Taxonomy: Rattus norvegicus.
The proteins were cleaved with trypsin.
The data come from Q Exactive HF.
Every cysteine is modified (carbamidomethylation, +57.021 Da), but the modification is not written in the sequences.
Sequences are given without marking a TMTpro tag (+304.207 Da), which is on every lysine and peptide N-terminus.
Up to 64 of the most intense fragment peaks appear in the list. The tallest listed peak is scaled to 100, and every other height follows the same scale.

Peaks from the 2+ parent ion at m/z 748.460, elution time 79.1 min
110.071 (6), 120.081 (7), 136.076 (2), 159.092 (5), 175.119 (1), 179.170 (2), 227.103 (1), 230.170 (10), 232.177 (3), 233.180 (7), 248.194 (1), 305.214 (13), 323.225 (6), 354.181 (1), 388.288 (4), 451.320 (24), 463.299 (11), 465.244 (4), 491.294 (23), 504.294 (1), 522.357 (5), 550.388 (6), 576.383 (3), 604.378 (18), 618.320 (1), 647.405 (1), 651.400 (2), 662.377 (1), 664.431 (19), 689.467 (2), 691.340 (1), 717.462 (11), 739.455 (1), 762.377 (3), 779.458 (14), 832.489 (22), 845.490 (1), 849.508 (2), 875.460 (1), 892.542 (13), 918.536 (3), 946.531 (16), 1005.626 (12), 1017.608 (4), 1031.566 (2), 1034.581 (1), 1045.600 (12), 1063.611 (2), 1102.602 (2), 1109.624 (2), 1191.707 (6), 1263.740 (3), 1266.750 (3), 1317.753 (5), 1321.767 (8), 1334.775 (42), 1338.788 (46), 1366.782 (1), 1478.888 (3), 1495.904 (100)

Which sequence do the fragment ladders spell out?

For the precursor at m/z 748.460 in charge state 2+, the neutral mass is 1494.905 Da.

The y series is read from the C-terminus and starts from water plus a proton (19.018):
y1 451.320: +432.302 = K(+304.21)
y2 550.388: +99.068 = V
y3 664.431: +114.043 = N
y4 779.458: +115.027 = D
y5 892.542: +113.084 = L/I
y6 1005.626: +113.084 = L/I
What is left from the last y ion to MH+: 490.29 = W with the terminal +304.21

Starting from a proton (1.007), the b series reads from the N-terminus:
b1 491.294: +490.287 = W with the terminal +304.21
b2 604.378: +113.084 = L/I
b3 717.462: +113.084 = L/I
b4 832.489: +115.027 = D
b5 946.531: +114.042 = N
b6 1045.600: +99.069 = V
Delta mass, final b ion to full peptide (MH+ minus water): 432.30 = K(+304.21)

The peptide matched here is WLLDNVK; its mass is calculated as 1494.906 Da. The steps do not tell L from I, so the letters chosen there are not shown by the ladders.

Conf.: secure, 99%
Annotation: 159.092: imm W, 305.214: whole tag, 451.320: y1, 463.299: a1, 491.294: b1, 550.388: y2, 576.383: a2, 604.378: b2, 647.405: y3-NH3, 664.431: y3, 689.467: a3, 717.462: b3, 739.455: prec-H2O^2, 779.458: y4, 832.489: b4, 892.542: y5, 918.536: a5, 946.531: b5, 1005.626: y6, 1017.608: a6, 1045.600: b6, 1495.904: prec